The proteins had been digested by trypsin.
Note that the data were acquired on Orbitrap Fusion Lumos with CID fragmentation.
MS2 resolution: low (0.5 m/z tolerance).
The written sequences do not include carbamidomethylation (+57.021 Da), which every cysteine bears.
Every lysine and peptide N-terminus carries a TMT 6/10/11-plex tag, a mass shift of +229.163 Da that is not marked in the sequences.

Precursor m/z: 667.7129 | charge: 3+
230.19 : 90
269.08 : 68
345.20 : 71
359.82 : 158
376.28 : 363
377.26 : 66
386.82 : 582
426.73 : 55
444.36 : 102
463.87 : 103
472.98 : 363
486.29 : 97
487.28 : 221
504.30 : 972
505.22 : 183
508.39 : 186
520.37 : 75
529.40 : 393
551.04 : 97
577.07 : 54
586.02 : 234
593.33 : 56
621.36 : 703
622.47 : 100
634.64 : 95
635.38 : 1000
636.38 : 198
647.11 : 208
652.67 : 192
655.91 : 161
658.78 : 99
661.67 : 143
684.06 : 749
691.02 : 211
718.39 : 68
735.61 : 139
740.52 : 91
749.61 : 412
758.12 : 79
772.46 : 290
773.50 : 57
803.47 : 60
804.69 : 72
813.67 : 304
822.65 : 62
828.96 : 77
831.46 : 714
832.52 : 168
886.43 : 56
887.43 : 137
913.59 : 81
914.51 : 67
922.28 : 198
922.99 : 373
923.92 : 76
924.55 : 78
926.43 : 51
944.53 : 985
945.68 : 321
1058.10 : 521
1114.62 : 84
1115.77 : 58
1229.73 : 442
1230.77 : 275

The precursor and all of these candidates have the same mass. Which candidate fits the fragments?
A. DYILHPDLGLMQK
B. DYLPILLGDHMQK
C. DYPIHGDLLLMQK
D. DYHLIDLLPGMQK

DYLPILLGDHMQK, choice B. Matched b and y ions per candidate: 12 for A, 24 for B, 10 for C and 11 for D.

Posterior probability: 0.99
Marked peaks:
m/z 635.38: y3
m/z 944.53: y6 or b6
m/z 504.30: y2
m/z 684.06: b10++
m/z 831.46: b5
m/z 621.36: b3
m/z 386.82: y4++
m/z 1229.73: b9
m/z 749.61: b11++
m/z 529.40: y7++ or b7++
m/z 376.28: y1
m/z 472.98: b6++ or y6++
m/z 813.67: b12++
m/z 772.46: y4
m/z 1230.77: b9 isotope
m/z 586.02: y8++
m/z 487.28: y2-NH3
m/z 691.02: y10++
m/z 636.38: y3 isotope
m/z 508.39: b2
m/z 505.22: y2 isotope
m/z 832.52: b5 isotope
m/z 359.82: b4++
m/z 661.67: precursor-H2O+++
m/z 887.43: y5
m/z 463.87: b6-H2O++ or y6-H2O++
m/z 444.36: y5++
m/z 622.47: b3 isotope
m/z 486.29: y2-H2O
m/z 740.52: b11-H2O++
m/z 1114.62: b8
m/z 828.96: y12++
m/z 345.20: b1
m/z 718.39: b4
m/z 377.26: y1 isotope
m/z 803.47: a5
m/z 1115.77: b8 isotope
m/z 773.50: y4 isotope
m/z 593.33: a3
m/z 577.07: y8-H2O++